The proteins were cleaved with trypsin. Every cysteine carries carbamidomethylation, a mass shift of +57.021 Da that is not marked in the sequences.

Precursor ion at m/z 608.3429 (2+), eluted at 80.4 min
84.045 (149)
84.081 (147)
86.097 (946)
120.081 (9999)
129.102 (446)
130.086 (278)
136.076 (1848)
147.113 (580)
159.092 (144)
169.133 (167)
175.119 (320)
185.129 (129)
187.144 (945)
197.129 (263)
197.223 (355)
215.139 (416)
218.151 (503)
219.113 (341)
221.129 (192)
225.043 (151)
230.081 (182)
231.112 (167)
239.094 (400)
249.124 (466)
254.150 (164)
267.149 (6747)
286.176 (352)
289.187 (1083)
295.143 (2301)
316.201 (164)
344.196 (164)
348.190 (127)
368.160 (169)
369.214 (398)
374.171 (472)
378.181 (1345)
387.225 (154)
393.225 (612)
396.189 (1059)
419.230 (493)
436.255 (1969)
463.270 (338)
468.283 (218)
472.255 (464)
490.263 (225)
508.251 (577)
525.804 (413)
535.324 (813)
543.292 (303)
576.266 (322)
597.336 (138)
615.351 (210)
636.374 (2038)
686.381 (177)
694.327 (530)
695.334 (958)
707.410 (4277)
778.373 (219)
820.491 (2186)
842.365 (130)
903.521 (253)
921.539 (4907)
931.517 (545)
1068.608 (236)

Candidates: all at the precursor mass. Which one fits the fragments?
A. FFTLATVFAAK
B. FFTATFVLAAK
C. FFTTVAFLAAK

Option A, FFTLATVFAAK.

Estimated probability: 99%
Peak assignments: Imm-K-NH3 at 84.08, Imm-L/I at 86.10, Imm-F at 120.08, y1-H2O at 129.10, y1-NH3 at 130.09, y1 at 147.11, int. LA at 185.13, int. TL-CO at 187.14, int. TL-H2O at 197.13, int. TL at 215.14, y2 at 218.15, int. FA at 219.11, int. FT-CO at 221.13, int. FT-H2O at 231.11, int. FT at 249.12, a2 at 267.15, int. TLA at 286.18, y3 at 289.19, b2 at 295.14, int. TVF at 348.19, b3-H2O at 378.18, int. TLAT at 387.23, b3 at 396.19, y4-NH3 at 419.23, y4 at 436.26, y10-H2O²⁺ at 525.80, y5 at 535.32, y6 at 636.37, y7 at 707.41, y8 at 820.49, y9-H2O at 903.52, y9 at 921.54, y10 at 1068.61